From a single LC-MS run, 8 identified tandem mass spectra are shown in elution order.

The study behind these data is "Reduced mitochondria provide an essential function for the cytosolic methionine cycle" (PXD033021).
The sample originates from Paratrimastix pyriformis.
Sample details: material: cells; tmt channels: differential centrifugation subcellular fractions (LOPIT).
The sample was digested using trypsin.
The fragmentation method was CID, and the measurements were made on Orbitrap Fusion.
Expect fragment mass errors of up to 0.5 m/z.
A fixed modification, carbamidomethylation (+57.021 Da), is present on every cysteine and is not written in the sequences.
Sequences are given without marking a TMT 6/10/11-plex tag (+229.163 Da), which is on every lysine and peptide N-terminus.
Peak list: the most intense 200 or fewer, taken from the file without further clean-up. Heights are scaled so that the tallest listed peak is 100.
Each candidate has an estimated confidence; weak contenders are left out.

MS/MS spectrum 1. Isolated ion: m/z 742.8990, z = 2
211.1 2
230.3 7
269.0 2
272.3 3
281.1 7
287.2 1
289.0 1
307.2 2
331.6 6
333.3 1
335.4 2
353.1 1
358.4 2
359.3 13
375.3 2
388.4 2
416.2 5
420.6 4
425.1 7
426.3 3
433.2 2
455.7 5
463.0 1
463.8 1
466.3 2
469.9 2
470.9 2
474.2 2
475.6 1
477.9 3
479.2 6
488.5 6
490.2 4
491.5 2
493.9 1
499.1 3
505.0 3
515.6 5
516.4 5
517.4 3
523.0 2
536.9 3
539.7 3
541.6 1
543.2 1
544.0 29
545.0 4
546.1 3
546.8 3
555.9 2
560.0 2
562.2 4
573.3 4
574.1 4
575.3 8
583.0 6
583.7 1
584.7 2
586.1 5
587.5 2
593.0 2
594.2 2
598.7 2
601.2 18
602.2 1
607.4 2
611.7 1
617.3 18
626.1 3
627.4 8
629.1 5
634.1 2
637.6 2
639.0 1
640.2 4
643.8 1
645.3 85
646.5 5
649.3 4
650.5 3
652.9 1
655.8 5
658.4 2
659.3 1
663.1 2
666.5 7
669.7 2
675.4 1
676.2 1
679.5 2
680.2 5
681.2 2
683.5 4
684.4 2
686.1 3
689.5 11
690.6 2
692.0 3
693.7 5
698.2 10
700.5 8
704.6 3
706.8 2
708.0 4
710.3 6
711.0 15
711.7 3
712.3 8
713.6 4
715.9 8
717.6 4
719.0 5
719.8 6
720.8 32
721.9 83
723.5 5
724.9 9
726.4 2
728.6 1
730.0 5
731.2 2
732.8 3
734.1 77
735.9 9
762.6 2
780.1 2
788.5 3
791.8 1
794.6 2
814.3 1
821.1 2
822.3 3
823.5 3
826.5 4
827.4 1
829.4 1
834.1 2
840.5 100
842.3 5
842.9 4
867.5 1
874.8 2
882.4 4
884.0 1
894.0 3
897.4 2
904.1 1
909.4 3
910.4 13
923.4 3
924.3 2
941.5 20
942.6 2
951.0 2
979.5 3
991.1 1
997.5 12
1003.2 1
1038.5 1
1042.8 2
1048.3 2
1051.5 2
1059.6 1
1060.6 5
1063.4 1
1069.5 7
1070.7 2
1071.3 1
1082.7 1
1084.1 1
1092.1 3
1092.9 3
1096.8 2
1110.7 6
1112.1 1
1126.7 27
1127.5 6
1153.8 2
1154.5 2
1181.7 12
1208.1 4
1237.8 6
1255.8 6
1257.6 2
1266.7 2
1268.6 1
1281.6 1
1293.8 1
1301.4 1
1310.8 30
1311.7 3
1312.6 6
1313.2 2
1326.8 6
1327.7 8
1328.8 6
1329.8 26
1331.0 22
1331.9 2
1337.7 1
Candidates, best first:
1. EGQTPPASLAER | 99%
Neutral mass: 1483.783 Da
Ion assignments:
  359.3 b1
  416.2 b2
  516.4 a3
  575.3 y5
  617.3 a4
  627.4 b4-H2O
  645.3 b4
  646.5 b4 isotope
  734.1 prec-H2O^2
  823.5 y8-NH3
  840.5 y8
  910.4 b7
  941.5 y9
  942.6 y9 isotope
  979.5 b8-H2O
  997.5 b8
  1126.7 y11
  1127.5 y11 isotope
  1181.7 b10
  1310.8 b11
  1311.7 b11 isotope

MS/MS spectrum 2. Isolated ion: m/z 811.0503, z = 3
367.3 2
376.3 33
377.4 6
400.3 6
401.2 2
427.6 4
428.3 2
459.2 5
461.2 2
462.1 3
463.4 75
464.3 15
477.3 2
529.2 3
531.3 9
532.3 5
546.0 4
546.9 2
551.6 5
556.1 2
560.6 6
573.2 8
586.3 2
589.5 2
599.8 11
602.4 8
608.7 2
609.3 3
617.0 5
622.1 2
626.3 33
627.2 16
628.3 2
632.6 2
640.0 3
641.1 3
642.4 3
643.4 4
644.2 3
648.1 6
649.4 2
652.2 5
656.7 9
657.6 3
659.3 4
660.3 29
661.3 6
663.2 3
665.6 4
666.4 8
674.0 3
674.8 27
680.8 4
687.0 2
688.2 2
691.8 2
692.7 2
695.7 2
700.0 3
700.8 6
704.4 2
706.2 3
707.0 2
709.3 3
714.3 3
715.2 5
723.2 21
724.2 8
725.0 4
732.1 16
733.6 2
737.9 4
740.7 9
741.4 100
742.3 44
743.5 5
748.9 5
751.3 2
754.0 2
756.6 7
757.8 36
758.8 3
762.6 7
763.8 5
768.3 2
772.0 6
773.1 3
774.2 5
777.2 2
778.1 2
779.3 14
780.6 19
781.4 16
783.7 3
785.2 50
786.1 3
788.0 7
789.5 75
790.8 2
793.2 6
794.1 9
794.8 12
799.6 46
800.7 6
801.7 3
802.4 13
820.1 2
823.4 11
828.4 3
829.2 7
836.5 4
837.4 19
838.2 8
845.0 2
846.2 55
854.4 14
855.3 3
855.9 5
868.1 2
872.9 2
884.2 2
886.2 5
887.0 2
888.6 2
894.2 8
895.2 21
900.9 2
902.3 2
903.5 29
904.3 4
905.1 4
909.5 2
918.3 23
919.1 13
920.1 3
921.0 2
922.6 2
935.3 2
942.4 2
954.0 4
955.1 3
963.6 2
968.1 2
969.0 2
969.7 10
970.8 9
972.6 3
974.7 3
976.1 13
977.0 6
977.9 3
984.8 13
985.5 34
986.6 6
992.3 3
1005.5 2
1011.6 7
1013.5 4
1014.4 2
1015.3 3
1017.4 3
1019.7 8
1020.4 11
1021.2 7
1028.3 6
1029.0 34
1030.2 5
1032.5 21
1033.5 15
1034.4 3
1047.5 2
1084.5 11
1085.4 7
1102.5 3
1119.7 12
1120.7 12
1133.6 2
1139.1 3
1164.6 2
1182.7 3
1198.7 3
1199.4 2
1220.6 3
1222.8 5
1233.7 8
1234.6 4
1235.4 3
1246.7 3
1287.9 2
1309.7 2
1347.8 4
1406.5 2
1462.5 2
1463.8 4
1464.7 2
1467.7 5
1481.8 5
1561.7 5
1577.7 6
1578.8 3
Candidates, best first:
1. GLMEEENSNNDDIDYSK | 99%
Neutral mass: 2430.129 Da
Ion assignments:
  376.3 y1
  377.4 y1 isotope
  400.3 b2
  401.2 b2 isotope
  463.4 y2
  464.3 y2 isotope
  531.3 b3
  599.8 y8^2
  626.3 y3
  627.2 y3 isotope
  642.4 b4-H2O
  656.7 y9^2
  660.3 b4
  661.3 b4 isotope
  674.8 b10^2
  732.1 b11^2
  741.4 y4
  742.3 y4 isotope
  757.8 y11^2
  789.5 b12^2
  836.5 y5-H2O
  846.2 b13^2
  854.4 y5
  855.3 y5 isotope
  903.5 b14^2
  918.3 b6
  976.1 b15-H2O^2
  984.8 b15^2
  1032.5 b7
  1033.5 b7 isotope
  1084.5 y7
  1085.4 y7 isotope
  1462.5 b11
  1577.7 b12
  1578.8 b12 isotope

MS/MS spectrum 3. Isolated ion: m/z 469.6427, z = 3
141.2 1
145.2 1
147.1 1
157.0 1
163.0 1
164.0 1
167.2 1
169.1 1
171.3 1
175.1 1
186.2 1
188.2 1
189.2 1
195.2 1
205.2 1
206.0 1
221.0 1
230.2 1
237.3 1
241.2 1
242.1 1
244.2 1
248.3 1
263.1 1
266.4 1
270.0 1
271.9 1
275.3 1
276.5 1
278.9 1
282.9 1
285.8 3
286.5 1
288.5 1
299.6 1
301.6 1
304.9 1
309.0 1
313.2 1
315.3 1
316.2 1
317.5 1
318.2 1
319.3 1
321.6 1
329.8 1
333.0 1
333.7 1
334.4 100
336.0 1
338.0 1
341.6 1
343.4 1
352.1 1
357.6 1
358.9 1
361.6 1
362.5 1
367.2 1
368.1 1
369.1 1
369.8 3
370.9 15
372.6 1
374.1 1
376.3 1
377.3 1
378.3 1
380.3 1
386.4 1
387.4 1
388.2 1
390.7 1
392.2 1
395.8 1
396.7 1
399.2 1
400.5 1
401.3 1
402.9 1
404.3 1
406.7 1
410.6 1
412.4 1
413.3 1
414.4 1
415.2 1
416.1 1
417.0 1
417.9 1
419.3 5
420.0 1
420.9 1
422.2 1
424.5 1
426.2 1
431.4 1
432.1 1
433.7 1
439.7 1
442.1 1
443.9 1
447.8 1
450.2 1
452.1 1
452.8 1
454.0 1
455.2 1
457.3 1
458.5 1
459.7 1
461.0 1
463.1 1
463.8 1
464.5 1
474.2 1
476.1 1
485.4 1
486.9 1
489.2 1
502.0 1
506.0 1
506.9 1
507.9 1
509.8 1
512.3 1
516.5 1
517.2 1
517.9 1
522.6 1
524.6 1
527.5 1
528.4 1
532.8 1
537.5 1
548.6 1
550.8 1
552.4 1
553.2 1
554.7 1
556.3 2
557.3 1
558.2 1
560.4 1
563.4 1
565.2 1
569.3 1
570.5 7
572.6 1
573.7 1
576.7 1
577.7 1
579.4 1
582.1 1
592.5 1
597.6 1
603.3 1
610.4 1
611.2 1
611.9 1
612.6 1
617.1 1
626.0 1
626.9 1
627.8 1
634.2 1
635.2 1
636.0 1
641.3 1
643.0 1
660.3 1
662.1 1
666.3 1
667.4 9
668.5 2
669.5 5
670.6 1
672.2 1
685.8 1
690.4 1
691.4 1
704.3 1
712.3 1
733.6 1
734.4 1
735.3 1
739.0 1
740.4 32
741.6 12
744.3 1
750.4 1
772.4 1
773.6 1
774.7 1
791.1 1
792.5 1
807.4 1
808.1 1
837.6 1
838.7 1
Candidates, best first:
1. LAAALAPPPK | 90%
Neutral mass: 1405.906 Da
Ion assignments:
  285.8 y3^2
  334.4 y4^2
  369.8 y5^2
  370.9 b6^2
  419.3 b7^2
  556.3 b4
  557.3 b4 isotope
  570.5 y3
  667.4 y4
  668.5 y4 isotope
  669.5 b5
  670.6 b5 isotope
  740.4 b6

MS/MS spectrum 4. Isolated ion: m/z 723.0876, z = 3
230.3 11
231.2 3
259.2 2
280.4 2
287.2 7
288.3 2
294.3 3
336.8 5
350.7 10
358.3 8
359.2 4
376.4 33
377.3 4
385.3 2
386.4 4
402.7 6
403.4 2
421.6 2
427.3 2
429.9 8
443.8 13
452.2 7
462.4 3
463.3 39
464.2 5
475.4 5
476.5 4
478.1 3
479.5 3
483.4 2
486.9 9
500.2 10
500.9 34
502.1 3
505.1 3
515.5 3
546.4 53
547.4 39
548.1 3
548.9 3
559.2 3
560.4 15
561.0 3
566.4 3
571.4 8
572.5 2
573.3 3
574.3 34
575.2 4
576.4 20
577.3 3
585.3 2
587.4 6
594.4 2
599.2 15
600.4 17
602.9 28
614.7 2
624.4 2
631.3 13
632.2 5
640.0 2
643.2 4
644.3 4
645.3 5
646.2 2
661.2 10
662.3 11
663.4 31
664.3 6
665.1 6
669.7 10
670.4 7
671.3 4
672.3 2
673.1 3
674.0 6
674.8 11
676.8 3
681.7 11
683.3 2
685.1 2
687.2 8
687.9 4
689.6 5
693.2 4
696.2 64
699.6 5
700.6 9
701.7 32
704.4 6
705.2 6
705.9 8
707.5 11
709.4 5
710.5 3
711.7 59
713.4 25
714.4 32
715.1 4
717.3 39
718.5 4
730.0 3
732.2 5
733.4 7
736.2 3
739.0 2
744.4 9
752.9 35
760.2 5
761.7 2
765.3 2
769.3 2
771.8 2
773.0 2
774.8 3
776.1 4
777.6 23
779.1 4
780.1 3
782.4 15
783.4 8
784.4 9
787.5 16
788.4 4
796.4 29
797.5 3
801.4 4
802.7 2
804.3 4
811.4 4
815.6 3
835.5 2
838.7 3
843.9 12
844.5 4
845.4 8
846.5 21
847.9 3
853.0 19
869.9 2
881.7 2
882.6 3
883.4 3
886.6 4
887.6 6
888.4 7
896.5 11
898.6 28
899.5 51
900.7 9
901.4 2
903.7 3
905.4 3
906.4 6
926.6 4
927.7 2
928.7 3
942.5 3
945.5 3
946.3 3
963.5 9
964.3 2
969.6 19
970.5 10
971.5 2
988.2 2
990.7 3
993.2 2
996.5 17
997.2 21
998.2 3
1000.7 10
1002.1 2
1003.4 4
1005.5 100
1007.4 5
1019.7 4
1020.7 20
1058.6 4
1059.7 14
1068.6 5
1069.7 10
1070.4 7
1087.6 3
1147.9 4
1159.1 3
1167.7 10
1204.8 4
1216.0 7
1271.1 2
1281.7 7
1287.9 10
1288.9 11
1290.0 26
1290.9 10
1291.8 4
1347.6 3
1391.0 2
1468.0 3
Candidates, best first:
1. KIWNFGGENSLSK | 99%
Neutral mass: 2166.241 Da
Ion assignments:
  358.3 y1-H2O
  376.4 y1
  377.3 y1 isotope
  443.8 b3^2
  463.3 y2
  464.2 y2 isotope
  500.9 b4^2
  574.3 b5^2
  576.4 y3
  577.3 y3 isotope
  587.4 b1
  602.9 b6^2
  631.3 b7^2
  663.4 y4
  664.3 y4 isotope
  696.2 b8^2
  700.6 b2
  717.3 prec-H2O^3
  752.9 b9^2
  777.6 y5
  787.5 b10-H2O^2
  796.4 b10^2
  853.0 b11^2
  886.6 b3
  896.5 b12^2
  963.5 y7
  1000.7 b4
  1020.7 y8
  1167.7 y9
  1204.8 b6
  1281.7 y10

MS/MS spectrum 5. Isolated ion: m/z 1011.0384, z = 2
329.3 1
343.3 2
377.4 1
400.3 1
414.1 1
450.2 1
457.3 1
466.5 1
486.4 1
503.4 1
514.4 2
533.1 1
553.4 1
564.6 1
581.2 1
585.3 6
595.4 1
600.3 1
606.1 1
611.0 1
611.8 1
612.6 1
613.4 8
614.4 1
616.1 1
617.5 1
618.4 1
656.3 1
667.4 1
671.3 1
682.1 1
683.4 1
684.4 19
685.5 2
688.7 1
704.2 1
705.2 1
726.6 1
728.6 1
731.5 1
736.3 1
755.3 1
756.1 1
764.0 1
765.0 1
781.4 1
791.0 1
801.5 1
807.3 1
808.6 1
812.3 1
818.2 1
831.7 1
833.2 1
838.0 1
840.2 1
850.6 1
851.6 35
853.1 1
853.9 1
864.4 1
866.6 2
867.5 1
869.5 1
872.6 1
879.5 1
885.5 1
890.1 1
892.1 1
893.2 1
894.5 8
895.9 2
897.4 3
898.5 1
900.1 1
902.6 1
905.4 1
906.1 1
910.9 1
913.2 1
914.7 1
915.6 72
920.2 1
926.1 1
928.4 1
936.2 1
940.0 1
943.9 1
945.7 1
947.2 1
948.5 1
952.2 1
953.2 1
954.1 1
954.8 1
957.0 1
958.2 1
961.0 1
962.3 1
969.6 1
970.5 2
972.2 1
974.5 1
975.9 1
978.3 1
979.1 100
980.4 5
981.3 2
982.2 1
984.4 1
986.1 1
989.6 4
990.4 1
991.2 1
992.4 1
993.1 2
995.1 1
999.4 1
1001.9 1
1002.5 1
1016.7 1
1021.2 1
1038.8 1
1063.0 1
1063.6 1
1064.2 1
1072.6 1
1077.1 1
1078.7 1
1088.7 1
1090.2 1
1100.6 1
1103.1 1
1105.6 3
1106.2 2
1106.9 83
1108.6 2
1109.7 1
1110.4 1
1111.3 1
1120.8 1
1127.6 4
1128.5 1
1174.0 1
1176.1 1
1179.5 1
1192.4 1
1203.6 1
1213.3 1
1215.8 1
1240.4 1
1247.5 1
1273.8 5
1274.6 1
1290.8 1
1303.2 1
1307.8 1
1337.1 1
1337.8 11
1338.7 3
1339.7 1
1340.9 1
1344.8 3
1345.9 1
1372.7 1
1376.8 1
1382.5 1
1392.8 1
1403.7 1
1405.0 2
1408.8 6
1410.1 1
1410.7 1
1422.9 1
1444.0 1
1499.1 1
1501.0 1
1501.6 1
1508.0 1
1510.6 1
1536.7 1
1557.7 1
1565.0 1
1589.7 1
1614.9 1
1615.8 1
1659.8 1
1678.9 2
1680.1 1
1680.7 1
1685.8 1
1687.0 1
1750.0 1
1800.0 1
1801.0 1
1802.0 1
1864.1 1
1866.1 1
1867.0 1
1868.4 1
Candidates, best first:
1. LGGGVAPLPDPSNPTM[Oxidation]PR | 99%
Neutral mass: 2020.062 Da
Ion assignments:
  514.4 b4
  585.3 a5
  613.4 b5
  614.4 b5 isotope
  684.4 b6
  685.5 b6 isotope
  894.5 b8
  897.4 y8-H2O
  898.5 y8-H2O isotope
  915.6 y8
  1106.9 b10
  1127.6 y10
  1128.5 y10 isotope
  1273.8 b12-NH3
  1274.6 b12-NH3 isotope
  1337.8 y12
  1338.7 y12 isotope
  1405.0 b13
  1408.8 y13

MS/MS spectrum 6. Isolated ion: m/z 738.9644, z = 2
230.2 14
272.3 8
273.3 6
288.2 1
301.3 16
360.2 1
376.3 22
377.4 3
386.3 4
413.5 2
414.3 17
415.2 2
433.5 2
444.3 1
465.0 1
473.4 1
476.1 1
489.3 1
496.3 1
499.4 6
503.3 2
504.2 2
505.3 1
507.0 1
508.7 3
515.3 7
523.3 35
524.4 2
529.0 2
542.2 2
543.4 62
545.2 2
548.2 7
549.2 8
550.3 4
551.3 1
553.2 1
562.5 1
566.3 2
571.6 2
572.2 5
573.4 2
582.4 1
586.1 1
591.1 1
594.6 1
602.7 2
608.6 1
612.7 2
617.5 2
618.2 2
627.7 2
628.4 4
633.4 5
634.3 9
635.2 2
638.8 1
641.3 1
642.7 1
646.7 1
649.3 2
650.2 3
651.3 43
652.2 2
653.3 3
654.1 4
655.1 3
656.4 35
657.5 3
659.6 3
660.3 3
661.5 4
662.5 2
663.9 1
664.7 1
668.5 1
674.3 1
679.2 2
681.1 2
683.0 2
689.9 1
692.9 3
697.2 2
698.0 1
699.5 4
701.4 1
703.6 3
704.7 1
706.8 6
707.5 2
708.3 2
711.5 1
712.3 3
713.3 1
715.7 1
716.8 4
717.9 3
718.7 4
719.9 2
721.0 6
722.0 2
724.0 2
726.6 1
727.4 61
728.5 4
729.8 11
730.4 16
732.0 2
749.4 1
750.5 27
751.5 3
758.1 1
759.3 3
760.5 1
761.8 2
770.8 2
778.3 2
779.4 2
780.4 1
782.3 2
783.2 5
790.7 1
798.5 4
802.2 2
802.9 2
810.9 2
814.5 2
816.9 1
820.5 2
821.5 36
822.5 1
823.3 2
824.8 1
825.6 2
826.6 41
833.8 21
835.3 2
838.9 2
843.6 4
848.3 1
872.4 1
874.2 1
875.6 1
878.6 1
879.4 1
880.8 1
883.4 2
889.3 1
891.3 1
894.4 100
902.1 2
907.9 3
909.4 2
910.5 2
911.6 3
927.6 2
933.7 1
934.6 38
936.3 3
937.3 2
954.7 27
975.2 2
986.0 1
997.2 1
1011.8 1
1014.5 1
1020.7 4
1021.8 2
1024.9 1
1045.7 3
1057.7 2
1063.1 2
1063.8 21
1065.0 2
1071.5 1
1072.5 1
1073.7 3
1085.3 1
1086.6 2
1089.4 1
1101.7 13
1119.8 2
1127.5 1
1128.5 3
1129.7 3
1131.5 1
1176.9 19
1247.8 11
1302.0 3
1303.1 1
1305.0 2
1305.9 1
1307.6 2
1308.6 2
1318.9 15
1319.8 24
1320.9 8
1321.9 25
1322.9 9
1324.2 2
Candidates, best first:
1. ALELAVQFK | 99%
Neutral mass: 1475.914 Da
Ion assignments:
  301.3 b1
  376.3 y1
  377.4 y1 isotope
  386.3 a2
  414.3 b2
  415.2 b2 isotope
  523.3 y2
  524.4 y2 isotope
  543.4 b3
  651.3 y3
  652.2 y3 isotope
  656.4 b4
  657.5 b4 isotope
  699.5 a5
  727.4 b5
  728.5 b5 isotope
  729.8 prec-H2O^2
  750.5 y4
  751.5 y4 isotope
  821.5 y5
  822.5 y5 isotope
  826.6 b6
  934.6 y6
  954.7 b7
  1045.7 y7-H2O
  1063.8 y7
  1065.0 y7 isotope
  1073.7 a8
  1101.7 b8
  1176.9 y8

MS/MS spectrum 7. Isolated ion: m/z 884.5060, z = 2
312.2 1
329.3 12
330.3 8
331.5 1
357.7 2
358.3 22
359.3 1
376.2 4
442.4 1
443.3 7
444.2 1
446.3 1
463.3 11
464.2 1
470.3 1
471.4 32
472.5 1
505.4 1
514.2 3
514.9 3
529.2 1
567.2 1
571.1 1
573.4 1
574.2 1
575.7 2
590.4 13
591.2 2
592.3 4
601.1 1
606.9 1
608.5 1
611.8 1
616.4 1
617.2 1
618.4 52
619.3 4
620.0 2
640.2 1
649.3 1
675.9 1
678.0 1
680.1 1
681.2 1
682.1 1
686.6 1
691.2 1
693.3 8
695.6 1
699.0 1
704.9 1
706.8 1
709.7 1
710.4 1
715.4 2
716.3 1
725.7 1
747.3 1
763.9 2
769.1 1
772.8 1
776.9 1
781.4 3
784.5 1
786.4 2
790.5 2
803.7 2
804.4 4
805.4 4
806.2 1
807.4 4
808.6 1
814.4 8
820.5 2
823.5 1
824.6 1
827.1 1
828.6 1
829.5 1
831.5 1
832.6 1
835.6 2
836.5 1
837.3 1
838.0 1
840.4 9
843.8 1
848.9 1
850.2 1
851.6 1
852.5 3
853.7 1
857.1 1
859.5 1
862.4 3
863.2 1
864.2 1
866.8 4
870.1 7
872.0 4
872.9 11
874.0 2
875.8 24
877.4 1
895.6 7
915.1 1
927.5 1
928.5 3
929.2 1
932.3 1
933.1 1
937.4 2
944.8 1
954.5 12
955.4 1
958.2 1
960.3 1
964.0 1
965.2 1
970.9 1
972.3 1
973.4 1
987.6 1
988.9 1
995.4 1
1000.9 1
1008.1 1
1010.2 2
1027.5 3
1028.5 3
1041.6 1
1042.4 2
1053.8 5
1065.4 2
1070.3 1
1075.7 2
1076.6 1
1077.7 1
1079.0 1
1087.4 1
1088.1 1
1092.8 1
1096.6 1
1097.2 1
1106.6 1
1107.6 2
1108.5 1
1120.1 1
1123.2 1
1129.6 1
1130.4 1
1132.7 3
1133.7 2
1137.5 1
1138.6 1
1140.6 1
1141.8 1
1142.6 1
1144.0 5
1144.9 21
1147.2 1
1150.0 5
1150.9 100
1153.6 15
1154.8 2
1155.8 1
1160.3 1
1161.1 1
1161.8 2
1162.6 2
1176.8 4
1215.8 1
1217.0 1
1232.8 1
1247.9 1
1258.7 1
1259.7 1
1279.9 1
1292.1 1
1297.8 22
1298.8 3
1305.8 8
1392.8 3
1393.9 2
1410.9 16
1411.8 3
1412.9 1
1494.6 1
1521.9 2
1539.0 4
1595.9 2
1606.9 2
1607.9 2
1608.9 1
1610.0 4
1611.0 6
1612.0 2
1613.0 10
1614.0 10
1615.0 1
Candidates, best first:
1. QLFPVNFTESK | 99%
Neutral mass: 1766.997 Da
Ion assignments:
  358.3 b1
  359.3 b1 isotope
  376.2 y1
  443.3 a2
  463.3 y2
  464.2 y2 isotope
  471.4 b2
  472.5 b2 isotope
  590.4 a3
  592.3 y3
  618.4 b3
  619.3 b3 isotope
  693.3 y4
  715.4 b4
  716.3 b4 isotope
  814.4 b5
  840.4 y5
  875.8 prec-H2O^2
  928.5 b6
  954.5 y6
  955.4 y6 isotope
  1053.8 y7
  1075.7 b7
  1076.6 b7 isotope
  1132.7 y8-H2O
  1150.9 y8
  1176.8 b8
  1297.8 y9
  1298.8 y9 isotope
  1305.8 b9
  1410.9 y10
  1411.8 y10 isotope

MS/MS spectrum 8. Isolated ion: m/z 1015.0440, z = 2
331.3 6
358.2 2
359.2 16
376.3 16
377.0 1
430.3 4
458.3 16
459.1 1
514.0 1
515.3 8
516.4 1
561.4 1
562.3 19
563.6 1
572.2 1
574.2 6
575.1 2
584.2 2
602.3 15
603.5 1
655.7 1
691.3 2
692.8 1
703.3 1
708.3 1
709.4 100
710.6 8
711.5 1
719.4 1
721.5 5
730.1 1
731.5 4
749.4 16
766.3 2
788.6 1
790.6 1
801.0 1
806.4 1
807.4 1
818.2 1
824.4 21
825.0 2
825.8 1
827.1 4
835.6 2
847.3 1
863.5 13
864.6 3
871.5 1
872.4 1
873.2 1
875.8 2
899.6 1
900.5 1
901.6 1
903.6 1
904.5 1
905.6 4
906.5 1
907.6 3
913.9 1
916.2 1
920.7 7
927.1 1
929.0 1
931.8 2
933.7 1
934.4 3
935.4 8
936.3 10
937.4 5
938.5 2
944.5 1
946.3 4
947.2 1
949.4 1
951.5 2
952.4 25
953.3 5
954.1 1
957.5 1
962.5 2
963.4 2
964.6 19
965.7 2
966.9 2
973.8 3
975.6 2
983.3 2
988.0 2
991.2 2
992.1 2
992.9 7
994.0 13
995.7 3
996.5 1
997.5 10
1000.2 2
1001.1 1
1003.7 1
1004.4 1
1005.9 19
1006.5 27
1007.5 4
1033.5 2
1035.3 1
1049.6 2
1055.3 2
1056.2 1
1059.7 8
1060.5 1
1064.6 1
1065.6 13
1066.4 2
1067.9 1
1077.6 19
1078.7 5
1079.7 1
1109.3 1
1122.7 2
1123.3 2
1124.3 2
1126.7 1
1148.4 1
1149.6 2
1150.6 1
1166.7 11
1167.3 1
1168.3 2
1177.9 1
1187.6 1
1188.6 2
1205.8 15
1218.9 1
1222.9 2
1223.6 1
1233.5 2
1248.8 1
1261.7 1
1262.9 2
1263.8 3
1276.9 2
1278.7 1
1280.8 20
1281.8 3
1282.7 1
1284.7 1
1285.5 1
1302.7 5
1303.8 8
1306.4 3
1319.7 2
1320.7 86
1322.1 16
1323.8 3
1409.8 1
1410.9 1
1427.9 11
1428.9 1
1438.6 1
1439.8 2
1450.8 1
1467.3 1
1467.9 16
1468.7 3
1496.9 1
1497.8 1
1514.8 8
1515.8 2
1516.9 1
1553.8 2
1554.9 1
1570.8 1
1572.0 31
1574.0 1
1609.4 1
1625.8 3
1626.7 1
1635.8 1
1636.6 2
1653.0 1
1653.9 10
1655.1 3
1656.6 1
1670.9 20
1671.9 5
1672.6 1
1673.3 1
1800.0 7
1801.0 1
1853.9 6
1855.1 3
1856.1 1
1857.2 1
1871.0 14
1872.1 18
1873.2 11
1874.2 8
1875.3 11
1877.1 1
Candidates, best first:
1. EVGSFNTIQDFWK | 99%
Neutral mass: 2028.073 Da
Ion assignments:
  331.3 a1
  358.2 y1-H2O
  359.2 b1
  376.3 y1
  430.3 a2
  458.3 b2
  459.1 b2 isotope
  515.3 b3
  516.4 b3 isotope
  562.3 y2
  574.2 a4
  602.3 b4
  691.3 y3-H2O
  709.4 y3
  710.6 y3 isotope
  721.5 a5
  731.5 b5-H2O
  749.4 b5
  824.4 y4
  863.5 b6
  864.6 b6 isotope
  934.4 y5-H2O
  935.4 y5-NH3
  952.4 y5
  953.3 y5 isotope
  964.6 b7
  965.7 b7 isotope
  1005.9 prec-H2O^2
  1059.7 b8-H2O
  1060.5 b8-H2O isotope
  1065.6 y6
  1077.6 b8
  1078.7 b8 isotope
  1166.7 y7
  1205.8 b9
  1263.8 y8-NH3
  1280.8 y8
  1281.8 y8 isotope
  1302.7 b10-H2O
  1303.8 b10-NH3
  1320.7 b10
  1427.9 y9
  1428.9 y9 isotope
  1439.8 a11
  1467.9 b11
  1468.7 b11 isotope
  1514.8 y10
  1515.8 y10 isotope
  1572.0 y11
  1625.8 a12
  1653.9 b12
  1655.1 b12 isotope
  1670.9 y12
  1671.9 y12 isotope